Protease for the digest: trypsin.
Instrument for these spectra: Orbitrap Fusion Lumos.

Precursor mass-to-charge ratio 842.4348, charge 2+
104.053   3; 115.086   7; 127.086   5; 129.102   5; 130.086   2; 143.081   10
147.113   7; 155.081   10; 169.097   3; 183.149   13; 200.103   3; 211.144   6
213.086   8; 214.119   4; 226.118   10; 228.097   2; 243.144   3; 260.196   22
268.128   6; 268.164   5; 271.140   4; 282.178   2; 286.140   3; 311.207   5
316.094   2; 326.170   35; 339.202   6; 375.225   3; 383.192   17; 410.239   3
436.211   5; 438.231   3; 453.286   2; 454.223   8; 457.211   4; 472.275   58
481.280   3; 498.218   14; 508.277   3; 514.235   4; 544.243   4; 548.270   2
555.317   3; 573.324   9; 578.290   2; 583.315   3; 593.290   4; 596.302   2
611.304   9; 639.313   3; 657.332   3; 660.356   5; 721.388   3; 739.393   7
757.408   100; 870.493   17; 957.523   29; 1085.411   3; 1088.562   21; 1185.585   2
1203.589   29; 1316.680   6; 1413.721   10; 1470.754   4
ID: AAAGPLDMSLPSTPDIK (99%)
Mods: none
Chemical formula: C73H122N18O25S
Theoretical neutral mass: 1682.8549 Da
Error: +0.1 ppm
Share of listed intensity explained: 90%
Order taken from the database: none
What each peak is: 104.053 is M immonium; 115.086 is a2; 127.086 is internal GP-CO; 129.102 is y1-H2O; 130.086 is y1-NH3; 143.081 is b2; 147.113 is y1; 155.081 is internal GP; 183.149 is internal PL-CO; 200.103 is internal AAG; 211.144 is internal PL; 213.086 is internal PD; 214.119 is b3; 226.118 is internal AGP; 243.144 is a4; 260.196 is y2; 268.128 is internal PST-H2O; 268.164 is internal GPL; 271.140 is b4; 286.140 is internal PST; 326.170 is internal PLD; 339.202 is internal AGPL; 375.225 is y3; 383.192 is internal GPLD; 457.211 is internal PLDM; 472.275 is y4; 481.280 is b6; 498.218 is internal PSTPD; 544.243 is internal PLDMS; 555.317 is y5-H2O; 573.324 is y5; 578.290 is b7-H2O; 593.290 is y11-H2O²⁺; 596.302 is b7; 611.304 is internal PSTPDI; 660.356 is y6; 739.393 is y7-H2O; 757.408 is y7; 870.493 is y8; 957.523 is y9; 1088.562 is y10; 1185.585 is y11-H2O; 1203.589 is y11; 1316.680 is y12; 1413.721 is y13; 1470.754 is y14